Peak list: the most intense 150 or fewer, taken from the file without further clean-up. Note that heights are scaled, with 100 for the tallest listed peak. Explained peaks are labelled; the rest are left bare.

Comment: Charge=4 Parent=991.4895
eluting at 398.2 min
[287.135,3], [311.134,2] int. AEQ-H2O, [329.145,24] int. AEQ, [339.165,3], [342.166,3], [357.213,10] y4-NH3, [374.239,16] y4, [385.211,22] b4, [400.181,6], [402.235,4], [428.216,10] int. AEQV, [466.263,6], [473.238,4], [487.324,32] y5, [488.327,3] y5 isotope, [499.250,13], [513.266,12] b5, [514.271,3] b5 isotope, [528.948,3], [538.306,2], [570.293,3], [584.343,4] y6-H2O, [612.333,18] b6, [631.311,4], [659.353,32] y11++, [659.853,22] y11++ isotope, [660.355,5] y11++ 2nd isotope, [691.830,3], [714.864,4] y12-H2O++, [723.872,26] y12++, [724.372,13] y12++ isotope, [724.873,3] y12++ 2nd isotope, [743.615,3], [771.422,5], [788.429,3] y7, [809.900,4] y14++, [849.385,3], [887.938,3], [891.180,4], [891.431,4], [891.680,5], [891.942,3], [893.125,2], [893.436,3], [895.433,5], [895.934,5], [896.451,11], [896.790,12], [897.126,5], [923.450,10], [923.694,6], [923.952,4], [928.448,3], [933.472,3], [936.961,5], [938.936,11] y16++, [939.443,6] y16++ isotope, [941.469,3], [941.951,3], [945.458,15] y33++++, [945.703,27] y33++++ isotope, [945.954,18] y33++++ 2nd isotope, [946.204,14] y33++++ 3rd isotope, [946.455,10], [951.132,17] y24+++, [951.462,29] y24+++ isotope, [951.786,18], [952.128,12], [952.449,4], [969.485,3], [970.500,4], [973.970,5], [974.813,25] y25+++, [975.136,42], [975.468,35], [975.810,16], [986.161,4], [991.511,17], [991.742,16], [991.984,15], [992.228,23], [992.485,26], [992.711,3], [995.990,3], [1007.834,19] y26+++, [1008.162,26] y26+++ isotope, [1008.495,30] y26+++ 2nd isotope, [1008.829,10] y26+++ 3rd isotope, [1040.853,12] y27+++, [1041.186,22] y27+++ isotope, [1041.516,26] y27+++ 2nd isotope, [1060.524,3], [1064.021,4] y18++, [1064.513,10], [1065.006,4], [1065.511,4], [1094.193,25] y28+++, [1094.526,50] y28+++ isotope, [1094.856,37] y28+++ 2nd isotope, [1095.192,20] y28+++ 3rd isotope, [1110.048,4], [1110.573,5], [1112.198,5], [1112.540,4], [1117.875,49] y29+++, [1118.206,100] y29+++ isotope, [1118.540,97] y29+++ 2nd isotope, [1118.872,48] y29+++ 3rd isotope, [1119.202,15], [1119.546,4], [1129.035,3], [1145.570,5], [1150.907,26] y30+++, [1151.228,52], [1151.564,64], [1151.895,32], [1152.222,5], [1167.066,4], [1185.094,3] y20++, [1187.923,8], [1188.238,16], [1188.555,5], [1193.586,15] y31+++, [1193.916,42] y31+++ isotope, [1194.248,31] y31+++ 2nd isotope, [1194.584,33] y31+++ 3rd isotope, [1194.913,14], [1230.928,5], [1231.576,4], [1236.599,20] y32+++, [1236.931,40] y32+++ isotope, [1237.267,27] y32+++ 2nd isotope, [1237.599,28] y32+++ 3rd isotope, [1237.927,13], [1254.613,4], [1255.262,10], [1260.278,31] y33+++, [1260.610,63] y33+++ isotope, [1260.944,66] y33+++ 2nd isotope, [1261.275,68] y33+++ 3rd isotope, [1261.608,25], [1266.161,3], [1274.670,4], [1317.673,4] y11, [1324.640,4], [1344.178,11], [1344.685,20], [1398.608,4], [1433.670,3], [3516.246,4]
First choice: AIAEQVAC(cam)VVAPNRDIEHIEEGDEPREFWDILGGK - 0.99
Formula: C173H268N48O57S
Monoisotopic mass: 3961.9269 Da
Mass error: +0.5 ppm
Intensity explained: 65%
Neutral mass: 3961.929 Da

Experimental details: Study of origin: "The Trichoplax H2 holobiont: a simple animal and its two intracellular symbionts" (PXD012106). Biological source: Trichoplax sp. H2. Recorded for this sample: material: whole animals. Peptides were produced with trypsin as the protease. MS/MS on Q Exactive, fragmentation by HCD.